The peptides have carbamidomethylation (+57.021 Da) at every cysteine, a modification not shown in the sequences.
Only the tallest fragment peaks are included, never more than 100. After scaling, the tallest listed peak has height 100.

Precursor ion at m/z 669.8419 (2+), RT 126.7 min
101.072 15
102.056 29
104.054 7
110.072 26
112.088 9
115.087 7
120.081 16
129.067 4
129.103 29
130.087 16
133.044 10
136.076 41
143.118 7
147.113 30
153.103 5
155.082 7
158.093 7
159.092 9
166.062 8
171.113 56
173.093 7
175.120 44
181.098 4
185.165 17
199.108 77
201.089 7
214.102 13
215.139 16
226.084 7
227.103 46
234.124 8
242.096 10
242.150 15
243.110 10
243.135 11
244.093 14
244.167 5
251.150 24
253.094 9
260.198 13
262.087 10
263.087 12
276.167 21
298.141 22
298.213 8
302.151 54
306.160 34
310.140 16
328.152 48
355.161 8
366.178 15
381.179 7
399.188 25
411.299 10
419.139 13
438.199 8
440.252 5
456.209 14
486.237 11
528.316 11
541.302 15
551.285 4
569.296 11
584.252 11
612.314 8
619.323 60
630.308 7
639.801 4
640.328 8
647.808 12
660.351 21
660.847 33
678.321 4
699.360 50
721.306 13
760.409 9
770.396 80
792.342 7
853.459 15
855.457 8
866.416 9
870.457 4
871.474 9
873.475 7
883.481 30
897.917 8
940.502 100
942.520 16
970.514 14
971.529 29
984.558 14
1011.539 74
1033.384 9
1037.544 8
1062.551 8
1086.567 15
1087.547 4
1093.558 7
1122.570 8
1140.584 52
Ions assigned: 302.151 y(2) +PW | 486.237 y(4) +PS | 699.360 y(6) +GR | 770.396 y(7) +A | 883.481 y(8) +L | 940.502 y(9) +G | 1011.539 y(10) +A | 1140.584 y(11) +E | 619.323 y(12)(2+) +P | 199.108 b(2) +TP | 328.152 b(3) +E | 399.188 b(4) +A | 456.209 b(5) +G | 569.296 b(6) +L | 640.328 b(7) +A | 853.459 b(9) +GR | 1037.544 b(11) +PS | 1122.570 y(11)-H2O | 181.098 b(2)-H2O | 310.140 b(3)-H2O | 381.179 b(4)-H2O | 438.199 b(5)-H2O | 551.285 b(6)-H2O | 171.113 a(2) | 541.302 a(6) | 660.847 precursor-H2O(2+) | 101.072 internal-AG-CO | 129.067 internal-AG | 173.093 internal-EA-CO | 201.089 internal-EA | 227.103 internal-PE | 242.150 internal-AGL | 298.141 internal-PEA | 355.161 internal-PEAG | 102.056 imm. E | 112.088 imm. R-NH3 | 159.092 imm. W
Top hit: TPEAGLAGRPSPW
Reliability: 0.99
Elemental formula: C60H91N17O18
Mass error: -2.7 ppm
Explained intensity: 56%
Bond coverage: 9 of 12
Source protein: Filamin-binding LIM protein 1 (FBLIM1, Q8WUP2)
Protein positions: 51-63
Species: Homo sapiens
Precursor neutral mass: 1337.669 Da
Residues the ladder does not order: G8-R9, P10-S11, P12-W13

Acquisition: Species of origin: Homo sapiens. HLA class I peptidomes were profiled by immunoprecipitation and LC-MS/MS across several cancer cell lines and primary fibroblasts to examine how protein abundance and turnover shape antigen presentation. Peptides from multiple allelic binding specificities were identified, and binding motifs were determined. These are HCD spectra.